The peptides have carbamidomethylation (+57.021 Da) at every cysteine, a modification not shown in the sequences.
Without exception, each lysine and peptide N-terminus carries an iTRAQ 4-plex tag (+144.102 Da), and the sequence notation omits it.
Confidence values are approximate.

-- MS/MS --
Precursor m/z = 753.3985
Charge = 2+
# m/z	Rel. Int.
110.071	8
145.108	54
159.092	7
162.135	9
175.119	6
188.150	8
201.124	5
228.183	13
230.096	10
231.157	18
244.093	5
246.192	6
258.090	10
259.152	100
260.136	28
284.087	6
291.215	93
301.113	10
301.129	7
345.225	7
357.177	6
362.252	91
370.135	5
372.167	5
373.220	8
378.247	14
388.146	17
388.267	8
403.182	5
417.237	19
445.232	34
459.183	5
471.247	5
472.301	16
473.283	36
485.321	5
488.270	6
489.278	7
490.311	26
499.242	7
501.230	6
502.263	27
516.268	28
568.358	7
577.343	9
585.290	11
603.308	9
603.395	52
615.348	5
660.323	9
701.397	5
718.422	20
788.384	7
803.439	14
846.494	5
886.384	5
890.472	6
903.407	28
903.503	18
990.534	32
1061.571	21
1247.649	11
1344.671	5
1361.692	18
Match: NWASGQDLQAK
Match probability: 99%
Mods: only the fixed ones
Calculated monoisotopic mass: 1504.7878 Da
Mass error: -3.5 ppm
Matched intensity: 73%
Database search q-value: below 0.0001
Protein: NADH dehydrogenase [ubiquinone] 1 alpha subcomplex subunit 7 (Ndufa7, Q9Z1P6)
Organism: Mus musculus
Identified fragments:
145.108	whole tag
159.092	imm. W
231.157	a1
244.093	internal-QD
259.152	b1
291.215	y1
301.113	internal-GQD
345.225	y2-NH3
357.177	internal-QDL
362.252	y2
388.146	internal-SGQD
417.237	a2
445.232	b2
472.301	y3-H2O
473.283	y3-NH3
488.270	a3
490.311	y3
499.242	b3-NH3
516.268	b3
585.290	b4-H2O
603.395	y4
660.323	b5
701.397	y5-NH3
718.422	y5
788.384	b6
886.384	b7-NH3
903.407	b7
903.503	y7
990.534	y8
1061.571	y9
1247.649	y10

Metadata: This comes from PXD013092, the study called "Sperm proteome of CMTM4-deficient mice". Source organism: Mus musculus. Conditions of this sample: material: sperm; itraq mix: Cmtm4 knockout and wild type. Digestion was done with trypsin. Instrument = Q Exactive.